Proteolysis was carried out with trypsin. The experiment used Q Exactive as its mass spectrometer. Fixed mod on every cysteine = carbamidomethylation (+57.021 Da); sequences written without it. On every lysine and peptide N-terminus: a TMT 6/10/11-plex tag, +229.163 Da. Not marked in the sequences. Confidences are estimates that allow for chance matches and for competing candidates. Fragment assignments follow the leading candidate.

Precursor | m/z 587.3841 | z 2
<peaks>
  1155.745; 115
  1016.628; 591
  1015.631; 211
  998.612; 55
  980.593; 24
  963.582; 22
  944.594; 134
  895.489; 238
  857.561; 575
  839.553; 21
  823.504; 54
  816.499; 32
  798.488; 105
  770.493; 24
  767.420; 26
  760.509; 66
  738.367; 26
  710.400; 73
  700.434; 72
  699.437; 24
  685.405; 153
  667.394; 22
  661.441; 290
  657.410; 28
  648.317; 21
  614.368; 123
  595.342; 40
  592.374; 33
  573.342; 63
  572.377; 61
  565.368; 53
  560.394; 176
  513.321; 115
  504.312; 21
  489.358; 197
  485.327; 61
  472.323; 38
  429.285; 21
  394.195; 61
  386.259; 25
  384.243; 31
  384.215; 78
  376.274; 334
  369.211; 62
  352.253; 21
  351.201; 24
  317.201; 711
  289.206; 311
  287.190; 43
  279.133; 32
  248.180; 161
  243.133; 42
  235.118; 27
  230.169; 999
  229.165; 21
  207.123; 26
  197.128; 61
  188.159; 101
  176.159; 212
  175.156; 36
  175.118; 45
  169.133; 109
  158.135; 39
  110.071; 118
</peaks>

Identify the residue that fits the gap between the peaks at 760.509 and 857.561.
A difference of 97.052 is observed; it matches proline (P), residue mass 97.053.

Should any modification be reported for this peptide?
The answer is no.

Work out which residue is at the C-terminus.
Lysine, symbol K.

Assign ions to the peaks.
230.169 intact tag
317.201 b1
857.561 y6
376.274 y1
289.206 a1
661.441 y4
489.358 y2
560.394 y3
685.405 b5
614.368 b4
513.321 b3
169.133 internal PV-CO
798.488 b6
760.509 y5
369.211 internal PVTA
485.327 a3
197.128 internal PV
657.410 a5
386.259 a2
770.493 a6
667.394 b5-H2O
429.285 y6++
839.553 y6-H2O

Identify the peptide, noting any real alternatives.
SPVTALK (prob. 0.99)

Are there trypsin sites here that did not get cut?
No.

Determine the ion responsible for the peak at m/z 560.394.
m/z 560.394 is assigned as y3, that is, the last 3 residues (ALK), charge 1+.

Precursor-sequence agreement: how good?
Expected m/z 587.3840; deviation +0.2 ppm.